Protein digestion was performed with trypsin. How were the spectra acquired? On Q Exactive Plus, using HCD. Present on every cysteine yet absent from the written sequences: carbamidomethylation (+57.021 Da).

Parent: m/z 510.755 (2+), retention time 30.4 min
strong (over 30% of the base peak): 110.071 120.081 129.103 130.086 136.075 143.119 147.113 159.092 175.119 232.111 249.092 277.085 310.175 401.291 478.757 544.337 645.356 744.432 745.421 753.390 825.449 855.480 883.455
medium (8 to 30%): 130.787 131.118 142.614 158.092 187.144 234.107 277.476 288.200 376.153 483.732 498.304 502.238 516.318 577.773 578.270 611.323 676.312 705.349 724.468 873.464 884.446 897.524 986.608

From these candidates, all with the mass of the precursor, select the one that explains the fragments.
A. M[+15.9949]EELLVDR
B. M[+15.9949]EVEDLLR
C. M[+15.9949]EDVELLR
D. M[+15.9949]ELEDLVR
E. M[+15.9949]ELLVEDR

B, that is, M[+15.9949]EVEDLLR. The matched b and y ions number 4 for A, 9 for B, 6 for C, 4 for D and 4 for E.

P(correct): 0.99
Ions assigned: {"y5": 645.356, "y6": 744.432, "p-64(2+)": 478.757, "y1": 175.119, "y3": 401.291, "b2": 277.085, "a2": 249.092, "p-17(2+)": 502.238, "y7": 873.464, "y4": 516.318, "b3": 376.153, "y1-17": 158.092, "y4-18": 498.304, "y2": 288.200}